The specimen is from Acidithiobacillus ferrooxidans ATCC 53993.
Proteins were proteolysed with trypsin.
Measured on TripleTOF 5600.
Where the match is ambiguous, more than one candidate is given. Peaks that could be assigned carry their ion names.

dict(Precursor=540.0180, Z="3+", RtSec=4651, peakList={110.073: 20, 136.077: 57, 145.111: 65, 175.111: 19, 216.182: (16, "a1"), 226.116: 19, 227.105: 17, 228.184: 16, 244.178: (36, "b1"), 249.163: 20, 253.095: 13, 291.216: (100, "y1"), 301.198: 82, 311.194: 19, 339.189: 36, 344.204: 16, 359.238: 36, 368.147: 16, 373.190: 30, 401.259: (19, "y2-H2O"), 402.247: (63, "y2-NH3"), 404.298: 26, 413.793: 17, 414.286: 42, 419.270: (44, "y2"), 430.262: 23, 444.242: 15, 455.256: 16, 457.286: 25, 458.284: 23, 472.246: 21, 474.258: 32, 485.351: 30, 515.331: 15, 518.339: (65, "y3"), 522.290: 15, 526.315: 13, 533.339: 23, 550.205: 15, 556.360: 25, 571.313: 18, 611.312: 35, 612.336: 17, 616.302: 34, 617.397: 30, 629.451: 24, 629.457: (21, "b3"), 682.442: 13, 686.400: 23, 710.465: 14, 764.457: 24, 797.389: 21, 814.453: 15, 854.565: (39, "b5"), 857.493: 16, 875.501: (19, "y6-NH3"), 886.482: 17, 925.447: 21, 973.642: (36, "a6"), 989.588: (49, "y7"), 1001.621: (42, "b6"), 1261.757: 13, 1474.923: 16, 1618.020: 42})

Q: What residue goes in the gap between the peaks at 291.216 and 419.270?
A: The spacing comes out at 128.054. That corresponds to glutamine (Q), residue mass 128.059.

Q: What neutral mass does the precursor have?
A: It comes to 1617.032 Da, via (m/z − 1.00728) × 3.

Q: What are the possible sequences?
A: [iTRAQ4plex]-VIK[iTRAQ4plex]PQFVVQK[iTRAQ4plex] - 99%

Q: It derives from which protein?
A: Acetolactate synthase (ilvB, B7J641), residues 385 to 394.

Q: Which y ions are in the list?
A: y1, y2, y3 and y7.

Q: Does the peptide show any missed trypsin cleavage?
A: None present.